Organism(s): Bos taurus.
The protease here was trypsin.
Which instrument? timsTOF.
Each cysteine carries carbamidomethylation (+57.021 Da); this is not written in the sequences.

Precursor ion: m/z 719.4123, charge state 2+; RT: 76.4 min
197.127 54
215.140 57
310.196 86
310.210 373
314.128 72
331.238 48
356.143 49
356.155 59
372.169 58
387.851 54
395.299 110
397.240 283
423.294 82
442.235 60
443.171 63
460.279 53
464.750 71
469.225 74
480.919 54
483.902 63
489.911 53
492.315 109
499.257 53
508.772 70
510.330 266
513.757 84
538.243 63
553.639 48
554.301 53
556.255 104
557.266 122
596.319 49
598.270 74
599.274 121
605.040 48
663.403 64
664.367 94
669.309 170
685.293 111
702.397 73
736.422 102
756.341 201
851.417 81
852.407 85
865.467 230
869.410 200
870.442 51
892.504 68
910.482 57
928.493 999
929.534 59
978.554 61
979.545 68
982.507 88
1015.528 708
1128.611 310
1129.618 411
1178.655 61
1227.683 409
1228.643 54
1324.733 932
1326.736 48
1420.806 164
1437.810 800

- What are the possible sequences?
  1. IPVLSPEELEAIK | confident

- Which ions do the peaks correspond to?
  - y_8, 928.493
- y_12, 1324.733
- parent, 1437.810
- y_9, 1015.528
- y_10 iso1, 1129.618
- y_11, 1227.683
- b_3, 310.210
- y_10, 1128.611
- b_5, 510.330
- b_8, 865.467
- int. PEELEA, 669.309
- a_4, 395.299
- b_5-H2O, 492.315
- b_7, 736.422
- b_4, 423.294
- int. PEELE, 598.270
- int. PEEL, 469.225
- y_6, 702.397
- y_8++, 464.750
- b_9, 978.554
- y_8-H2O, 910.482
- int. PV, 197.127
- y_4, 460.279
- y_9-H2O++, 499.257
- int. PEE, 356.143
- y_3, 331.238

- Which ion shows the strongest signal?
  The ion y_8 accounts for m/z 928.493: the last 8 residues (PEELEAIK), charge 1+.

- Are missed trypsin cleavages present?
  Zero missed sites.